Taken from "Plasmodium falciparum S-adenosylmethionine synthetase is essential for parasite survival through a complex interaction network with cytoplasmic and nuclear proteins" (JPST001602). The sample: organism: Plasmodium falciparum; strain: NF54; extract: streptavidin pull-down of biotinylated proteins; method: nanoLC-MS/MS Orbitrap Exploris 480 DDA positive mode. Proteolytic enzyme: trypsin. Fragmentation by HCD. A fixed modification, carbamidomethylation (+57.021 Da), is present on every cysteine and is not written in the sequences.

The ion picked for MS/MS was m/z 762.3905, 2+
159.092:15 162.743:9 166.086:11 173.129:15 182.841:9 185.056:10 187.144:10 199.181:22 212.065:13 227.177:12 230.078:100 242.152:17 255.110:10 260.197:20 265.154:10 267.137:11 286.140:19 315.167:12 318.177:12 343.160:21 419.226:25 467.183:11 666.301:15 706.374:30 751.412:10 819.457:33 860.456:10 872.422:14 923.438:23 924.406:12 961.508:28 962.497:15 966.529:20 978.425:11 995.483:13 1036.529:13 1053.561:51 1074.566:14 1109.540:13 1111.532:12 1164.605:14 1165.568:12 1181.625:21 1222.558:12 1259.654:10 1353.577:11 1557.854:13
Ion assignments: y3 (318.177), y4 (419.226), y7 (706.374), y8 (819.457), y9 (966.529), y10 (1053.561), y11 (1181.625), b2 (230.078), b3 (343.160), y10-NH3 (1036.529), y11-NH3 (1164.605), b2-H2O (212.065), a3 (315.167), int. LQ (242.152)
Candidate: DNLQSFLSSLTGNK, probability 0.99
Modifications: none
Error: +2.4 ppm
Explained intensity: 46%
Bond coverage: 8 of 13
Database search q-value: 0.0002
Stretches of unproven order: D1-N2, S8-L10, G12-K14